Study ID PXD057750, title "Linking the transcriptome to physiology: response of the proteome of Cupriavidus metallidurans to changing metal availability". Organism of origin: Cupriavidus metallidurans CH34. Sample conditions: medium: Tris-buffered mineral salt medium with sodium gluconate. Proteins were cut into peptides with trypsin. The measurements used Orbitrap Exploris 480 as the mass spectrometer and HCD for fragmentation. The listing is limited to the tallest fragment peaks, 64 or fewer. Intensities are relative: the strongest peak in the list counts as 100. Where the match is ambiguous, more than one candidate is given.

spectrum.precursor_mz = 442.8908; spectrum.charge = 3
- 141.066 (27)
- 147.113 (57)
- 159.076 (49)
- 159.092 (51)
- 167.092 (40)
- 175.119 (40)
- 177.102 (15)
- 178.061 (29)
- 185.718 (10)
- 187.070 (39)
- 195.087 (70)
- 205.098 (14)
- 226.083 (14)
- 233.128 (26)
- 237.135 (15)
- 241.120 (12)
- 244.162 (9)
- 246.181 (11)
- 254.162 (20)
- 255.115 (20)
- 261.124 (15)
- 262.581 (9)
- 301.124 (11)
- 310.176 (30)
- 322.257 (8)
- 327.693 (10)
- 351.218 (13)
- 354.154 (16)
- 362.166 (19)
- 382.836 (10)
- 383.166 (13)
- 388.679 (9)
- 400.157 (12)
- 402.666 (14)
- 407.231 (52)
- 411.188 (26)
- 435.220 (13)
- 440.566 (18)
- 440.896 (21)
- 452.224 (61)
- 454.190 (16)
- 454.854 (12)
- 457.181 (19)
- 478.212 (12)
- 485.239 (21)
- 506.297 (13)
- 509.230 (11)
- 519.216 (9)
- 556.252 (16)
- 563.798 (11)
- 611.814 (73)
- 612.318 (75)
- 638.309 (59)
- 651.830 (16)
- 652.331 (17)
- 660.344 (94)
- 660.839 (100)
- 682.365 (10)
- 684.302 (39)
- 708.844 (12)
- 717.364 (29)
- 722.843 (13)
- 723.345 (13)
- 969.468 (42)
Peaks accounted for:
147.11	y1
310.18	y2
407.23	y3
506.30	y4
195.09	b2
457.18	b4
556.25	b5
684.30	b6
411.19	b7++
167.09	a2
Suggested sequence: GHFDVQHVPYK, probability 99%
Precursor mass error: -0.8 ppm; Share of listed intensity explained: 21%; Bonds covered: 8 of 10; Source protein: Extra-cytoplasmic Solute Receptor (bug, Q1LK65); Residues: 189-199; Order not fixed by the main ion series: G1-H2, F3-D4